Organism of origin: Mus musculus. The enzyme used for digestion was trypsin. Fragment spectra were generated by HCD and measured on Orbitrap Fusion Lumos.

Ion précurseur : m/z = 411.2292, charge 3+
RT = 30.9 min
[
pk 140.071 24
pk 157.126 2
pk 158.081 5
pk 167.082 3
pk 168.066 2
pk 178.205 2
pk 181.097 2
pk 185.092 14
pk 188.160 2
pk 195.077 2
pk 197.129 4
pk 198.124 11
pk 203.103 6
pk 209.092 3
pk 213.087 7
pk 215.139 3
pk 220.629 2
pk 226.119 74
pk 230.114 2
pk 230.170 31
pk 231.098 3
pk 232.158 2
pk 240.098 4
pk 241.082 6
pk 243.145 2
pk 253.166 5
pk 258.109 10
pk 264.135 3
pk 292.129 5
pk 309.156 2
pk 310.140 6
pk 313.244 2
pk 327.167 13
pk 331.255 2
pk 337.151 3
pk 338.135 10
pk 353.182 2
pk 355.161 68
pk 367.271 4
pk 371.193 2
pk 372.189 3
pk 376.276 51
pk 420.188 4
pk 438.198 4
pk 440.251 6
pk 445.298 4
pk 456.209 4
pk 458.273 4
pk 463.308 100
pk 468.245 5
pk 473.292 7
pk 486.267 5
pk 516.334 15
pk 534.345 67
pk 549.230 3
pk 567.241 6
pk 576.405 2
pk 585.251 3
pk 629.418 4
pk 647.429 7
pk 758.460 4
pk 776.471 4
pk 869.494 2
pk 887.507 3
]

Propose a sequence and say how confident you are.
{"ETPQEIASK(+229.16)": 0.99}

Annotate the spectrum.
198.124 int PQ-CO
203.103 a2
213.087 b2-H2O
226.119 int PQ
230.114 int QE-CO
230.170 intact tag
231.098 b2
232.158 y2++
240.098 int QE-H2O
258.109 int QE
309.156 int TPQ-H2O
310.140 b3-H2O
327.167 int TPQ
337.151 int PQE-H2O
353.182 int QEI-H2O
355.161 int PQE
371.193 int QEI
376.276 y1
438.198 b4-H2O
445.298 y2-H2O
456.209 b4
463.308 y2
468.245 int PQEI
516.334 y3-H2O
534.345 y3
567.241 b5-H2O
585.251 b5
629.418 y4-H2O
647.429 y4
758.460 y5-H2O
776.471 y5
887.507 y6-NH3